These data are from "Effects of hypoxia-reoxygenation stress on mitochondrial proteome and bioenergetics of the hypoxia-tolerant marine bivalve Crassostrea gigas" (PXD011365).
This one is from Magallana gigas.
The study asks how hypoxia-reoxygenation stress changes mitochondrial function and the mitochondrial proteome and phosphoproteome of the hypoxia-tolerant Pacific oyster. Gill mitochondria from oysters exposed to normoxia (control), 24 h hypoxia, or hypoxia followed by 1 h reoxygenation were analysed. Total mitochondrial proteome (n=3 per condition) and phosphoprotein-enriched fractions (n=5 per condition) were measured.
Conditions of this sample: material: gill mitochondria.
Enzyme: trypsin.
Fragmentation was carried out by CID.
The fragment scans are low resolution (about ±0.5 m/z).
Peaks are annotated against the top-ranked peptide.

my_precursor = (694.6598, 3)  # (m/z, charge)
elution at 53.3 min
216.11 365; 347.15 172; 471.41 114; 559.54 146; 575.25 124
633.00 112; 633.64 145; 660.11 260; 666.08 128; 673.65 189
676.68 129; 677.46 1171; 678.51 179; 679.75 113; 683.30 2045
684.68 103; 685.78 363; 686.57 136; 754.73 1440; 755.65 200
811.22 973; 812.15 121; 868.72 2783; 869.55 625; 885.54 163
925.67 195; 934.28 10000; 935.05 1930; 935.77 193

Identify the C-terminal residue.
Lysine, K.

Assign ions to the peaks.
  216.11 b2
  677.46 b11-18^2+
  754.73 b12^2+ or y12^2+
  811.22 y13^2+
  868.72 y14^2+ or b14^2+
  934.28 y15^2+

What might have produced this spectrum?
SQMDIDQFYNEHQVTVK - confident